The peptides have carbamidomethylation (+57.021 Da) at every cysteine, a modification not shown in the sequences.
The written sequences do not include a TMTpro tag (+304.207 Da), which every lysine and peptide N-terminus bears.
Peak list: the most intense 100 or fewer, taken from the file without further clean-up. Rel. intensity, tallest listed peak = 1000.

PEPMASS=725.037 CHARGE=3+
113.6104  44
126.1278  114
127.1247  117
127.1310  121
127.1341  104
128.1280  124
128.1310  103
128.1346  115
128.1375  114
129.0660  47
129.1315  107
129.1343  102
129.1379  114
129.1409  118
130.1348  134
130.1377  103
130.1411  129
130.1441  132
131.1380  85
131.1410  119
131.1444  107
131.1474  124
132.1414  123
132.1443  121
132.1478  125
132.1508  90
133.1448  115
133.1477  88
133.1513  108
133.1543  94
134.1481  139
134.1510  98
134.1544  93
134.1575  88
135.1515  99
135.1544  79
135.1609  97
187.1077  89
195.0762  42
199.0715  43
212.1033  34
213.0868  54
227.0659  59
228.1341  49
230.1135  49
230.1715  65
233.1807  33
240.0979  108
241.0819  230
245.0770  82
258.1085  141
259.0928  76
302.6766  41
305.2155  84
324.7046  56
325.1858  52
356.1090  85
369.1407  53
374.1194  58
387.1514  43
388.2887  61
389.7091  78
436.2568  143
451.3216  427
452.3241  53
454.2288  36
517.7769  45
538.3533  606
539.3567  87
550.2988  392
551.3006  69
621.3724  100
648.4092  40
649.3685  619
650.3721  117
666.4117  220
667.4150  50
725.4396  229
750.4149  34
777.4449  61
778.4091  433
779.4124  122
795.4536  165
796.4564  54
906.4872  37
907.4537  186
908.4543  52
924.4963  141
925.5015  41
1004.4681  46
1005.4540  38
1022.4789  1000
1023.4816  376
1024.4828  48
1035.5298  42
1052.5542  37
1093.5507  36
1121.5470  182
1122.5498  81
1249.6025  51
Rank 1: MNVEEDVQEEQSK [99%]
Calculated mass: 2172.0866 Da | Matched intensity: 92% | Cleavages seen: 12 of 12 | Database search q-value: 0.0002 | Protein match: Nucleolar protein 14 (NOP14, P78316) | Protein's organism: Homo sapiens | Observed mass: 2172.089 Da
Annotation: 451.3216 y1, 538.3533 y2, 666.4117 y3, 795.4536 y4, 924.4963 y5, 1052.5542 y6, 436.2568 b1, 550.2988 b2, 649.3685 b3, 778.4091 b4, 907.4537 b5, 1022.4789 b6, 1121.5470 b7, 1249.6025 b8, 324.7046 y3-18(2+), 777.4449 y4-18, 906.4872 y5-18, 1035.5298 y6-17, 517.7769 y6-18(2+), 1004.4681 b6-18, 1005.4540 b6-17, 621.3724 a3, 750.4149 a4, 1093.5507 a7, 227.0659 ED-18 internal, 228.1341 VQ internal, 230.1135 QE-28 internal, 240.0979 QE-18 internal, 241.0819 EE-18 internal, 245.0770 ED internal, 258.1085 QE internal, 259.0928 EE internal, 356.1090 EED-18 internal, 369.1407 QEE-18 internal, 374.1194 EED internal, 387.1514 QEE internal, 305.2155 intact tag, 126.1278 tag reporter, 127.1247 tag reporter, 127.1310 tag reporter, 127.1341 tag reporter, 128.1280 tag reporter, 128.1310 tag reporter, 128.1346 tag reporter, 128.1375 tag reporter, 129.1315 tag reporter, 129.1343 tag reporter, 129.1379 tag reporter, 129.1409 tag reporter, 130.1348 tag reporter, 130.1377 tag reporter, 130.1411 tag reporter, 130.1441 tag reporter, 131.1380 tag reporter, 131.1410 tag reporter, 131.1444 tag reporter, 131.1474 tag reporter, 132.1414 tag reporter, 132.1443 tag reporter, 132.1478 tag reporter, 132.1508 tag reporter, 133.1448 tag reporter, 133.1477 tag reporter, 133.1513 tag reporter, 133.1543 tag reporter, 134.1481 tag reporter, 134.1510 tag reporter, 134.1544 tag reporter, 134.1575 tag reporter, 135.1515 tag reporter, 135.1544 tag reporter, 135.1609 tag reporter, 452.3241 y1 isotope, 539.3567 y2 isotope, 551.3006 b2 isotope, 650.3721 b3 isotope, 667.4150 y3 isotope, 779.4124 b4 isotope, 796.4564 y4 isotope, 908.4543 b5 isotope, 925.5015 y5 isotope, 1023.4816 b6 isotope, 1024.4828 b6 2nd isotope, 1122.5498 b7 isotope

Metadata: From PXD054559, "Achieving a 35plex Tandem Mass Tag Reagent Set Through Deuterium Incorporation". Material from Homo sapiens was analysed. Recorded for this sample: material: cells. enzyme=trypsin. Fragmentation technique: HCD.